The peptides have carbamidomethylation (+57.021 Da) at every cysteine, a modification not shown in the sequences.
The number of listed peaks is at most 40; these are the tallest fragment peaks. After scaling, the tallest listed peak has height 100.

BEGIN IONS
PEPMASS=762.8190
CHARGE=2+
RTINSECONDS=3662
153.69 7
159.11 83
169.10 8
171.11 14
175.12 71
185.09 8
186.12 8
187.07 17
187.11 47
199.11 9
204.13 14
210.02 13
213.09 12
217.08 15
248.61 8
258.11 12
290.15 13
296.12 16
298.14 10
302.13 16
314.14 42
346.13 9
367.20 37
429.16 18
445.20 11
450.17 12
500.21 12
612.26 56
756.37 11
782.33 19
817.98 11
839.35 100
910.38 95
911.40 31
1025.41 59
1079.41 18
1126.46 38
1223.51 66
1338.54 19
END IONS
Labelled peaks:
a2 159.11
b2-H2O 169.10
int PT-CO 171.11
y1 175.12
int DP-CO 185.09
int DA 187.07
b2 187.11
int PT 199.11
int DP 213.09
int TD 217.08
y2 290.15
int DPT-H2O 296.12
b3 302.13
int DPT 314.14
int DPTD 429.16
y3 450.17
y11(2+) 612.26
y6 782.33
y7 839.35
y8 910.38
y9 1025.41
y10 1126.46
y11 1223.51
y12 1338.54
Best candidate: SVDPTDAGGQFCDR
Probability correct: 99%
Close rivals: none
Modified residues: only the fixed ones
Chemical formula: C61H93N19O25S
Error: -5.0 ppm
Matched intensity: 80%
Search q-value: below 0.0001
From protein: Peptide methionine sulfoxide reductase MsrA (msrA-1, Q5LWG7)
Position in protein: 107-120
Order not shown by the fragments: S1-V2, G9-F11

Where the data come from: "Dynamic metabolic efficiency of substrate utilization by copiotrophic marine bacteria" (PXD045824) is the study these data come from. The study covers Alteromonas macleodii and Ruegeria pomeroyi DSS-3. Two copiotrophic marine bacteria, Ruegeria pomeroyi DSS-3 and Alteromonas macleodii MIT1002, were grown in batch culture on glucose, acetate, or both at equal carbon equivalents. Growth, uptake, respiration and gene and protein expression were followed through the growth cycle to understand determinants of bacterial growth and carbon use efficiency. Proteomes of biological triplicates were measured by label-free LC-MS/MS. Experimental condition: strain: DSS-3; material: cells; medium: acetate. Digested with trypsin. The instrument was Orbitrap Fusion.